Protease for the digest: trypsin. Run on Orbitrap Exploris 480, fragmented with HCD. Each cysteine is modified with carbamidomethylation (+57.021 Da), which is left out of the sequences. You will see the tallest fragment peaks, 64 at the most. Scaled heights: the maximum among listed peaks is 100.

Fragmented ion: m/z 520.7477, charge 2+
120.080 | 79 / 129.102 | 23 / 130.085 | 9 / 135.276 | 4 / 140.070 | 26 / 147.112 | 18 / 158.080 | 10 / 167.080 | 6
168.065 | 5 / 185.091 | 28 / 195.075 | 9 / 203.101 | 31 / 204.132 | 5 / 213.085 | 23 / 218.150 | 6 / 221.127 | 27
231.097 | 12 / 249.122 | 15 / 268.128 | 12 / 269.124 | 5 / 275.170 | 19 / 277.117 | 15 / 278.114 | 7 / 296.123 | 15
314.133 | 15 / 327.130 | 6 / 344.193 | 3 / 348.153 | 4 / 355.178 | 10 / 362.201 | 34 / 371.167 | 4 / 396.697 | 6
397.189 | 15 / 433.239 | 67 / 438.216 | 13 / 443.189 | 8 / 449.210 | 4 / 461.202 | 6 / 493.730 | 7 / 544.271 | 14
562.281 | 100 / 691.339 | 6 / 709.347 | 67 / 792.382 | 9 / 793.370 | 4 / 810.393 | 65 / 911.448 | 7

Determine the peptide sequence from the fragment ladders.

The precursor at m/z 520.7477 with charge 2+ has a neutral mass of 1039.481 Da.

We read the y series from the C-terminus, starting from water plus a proton (19.018):
y1 147.112: +128.094 = K
y2 218.150: +71.038 = A
y3 275.170: +57.020 = G
y4 362.201: +87.031 = S
y5 433.239: +71.038 = A
y6 562.281: +129.042 = E
y7 709.347: +147.066 = F
y8 810.393: +101.046 = T
y9 911.448: +101.055 = T
Between the last y ion and the whole peptide (MH+): 129.04 = E

For the matched peptide, ETTFEASGAK, the calculated mass is 1039.482 Da.

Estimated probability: 99%
Annotation:
| m/z | ion |
|---|---|
| 147.112 | y1 |
| 218.150 | y2 |
| 275.170 | y3 |
| 362.201 | y4 |
| 433.239 | y5 |
| 562.281 | y6 |
| 709.347 | y7 |
| 355.178 | y7(2+) |
| 810.393 | y8 |
| 911.448 | y9 |
| 231.097 | b2 |
| 129.102 | y1-H2O |
| 130.085 | y1-NH3 |
| 344.193 | y4-H2O |
| 544.271 | y6-H2O |
| 691.339 | y7-H2O |
| 792.382 | y8-H2O |
| 793.370 | y8-NH3 |
| 396.697 | y8-H2O(2+) |
| 397.189 | y8-NH3(2+) |
| 213.085 | b2-H2O |
| 314.133 | b3-H2O |
| 461.202 | b4-H2O |
| 203.101 | a2 |
| 221.127 | TF-CO internal |
| 249.122 | TF internal |
| 277.117 | FE internal |
| 348.153 | FEA internal |
| 120.080 | imm F |